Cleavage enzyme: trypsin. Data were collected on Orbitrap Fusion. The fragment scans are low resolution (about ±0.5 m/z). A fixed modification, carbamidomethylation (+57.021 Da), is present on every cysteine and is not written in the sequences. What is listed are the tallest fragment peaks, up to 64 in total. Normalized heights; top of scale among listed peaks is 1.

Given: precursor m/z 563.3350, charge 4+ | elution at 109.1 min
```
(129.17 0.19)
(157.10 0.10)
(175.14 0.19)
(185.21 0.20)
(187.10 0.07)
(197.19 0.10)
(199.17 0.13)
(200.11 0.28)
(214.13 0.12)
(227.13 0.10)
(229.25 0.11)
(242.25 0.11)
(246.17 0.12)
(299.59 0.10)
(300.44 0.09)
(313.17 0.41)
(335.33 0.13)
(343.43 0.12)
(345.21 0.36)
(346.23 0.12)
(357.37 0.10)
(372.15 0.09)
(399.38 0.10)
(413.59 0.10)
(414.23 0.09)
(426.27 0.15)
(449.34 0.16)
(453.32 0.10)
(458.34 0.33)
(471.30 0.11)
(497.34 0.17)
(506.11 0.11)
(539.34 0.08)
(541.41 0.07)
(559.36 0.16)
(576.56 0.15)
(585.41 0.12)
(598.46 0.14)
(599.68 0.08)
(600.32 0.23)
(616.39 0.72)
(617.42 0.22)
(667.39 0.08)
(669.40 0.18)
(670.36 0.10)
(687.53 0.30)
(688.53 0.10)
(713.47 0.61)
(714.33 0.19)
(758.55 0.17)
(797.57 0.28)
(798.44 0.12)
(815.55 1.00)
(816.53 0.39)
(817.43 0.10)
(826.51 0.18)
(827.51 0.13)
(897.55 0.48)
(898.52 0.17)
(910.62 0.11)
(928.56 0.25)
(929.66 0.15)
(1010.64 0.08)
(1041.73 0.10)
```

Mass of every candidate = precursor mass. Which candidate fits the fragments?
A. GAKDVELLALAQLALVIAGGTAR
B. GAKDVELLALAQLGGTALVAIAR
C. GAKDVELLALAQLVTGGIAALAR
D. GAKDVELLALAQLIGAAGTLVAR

Best fit: D
How many b and y ions match? 20 for A, 21 for B, 21 for C and 28 for D.

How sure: 0.99
Peak labels: 129.17 = b2 or b3++; 157.10 = y1-H2O; 175.14 = y1; 187.10 = b4++; 229.25 = a3 or y2-NH3; 246.17 = y2; 345.21 = y3; 357.37 = b7++; 372.15 = b4; 449.34 = b9++; 453.32 = b5-H2O; 458.34 = y4; 471.30 = b5; 506.11 = b10++; 559.36 = y5; 585.41 = y12++; 600.32 = b6; 616.39 = y6; 617.42 = y6 isotope; 669.40 = y7-H2O; 670.36 = y7-H2O isotope; 687.53 = y7; 688.53 = y7 isotope; 758.55 = y8; 815.55 = y9; 816.53 = y9 isotope; 826.51 = b8; 897.55 = b9; 898.52 = b9 isotope; 910.62 = y10-H2O; 928.56 = y10; 929.66 = y10 isotope; 1010.64 = b10; 1041.73 = y11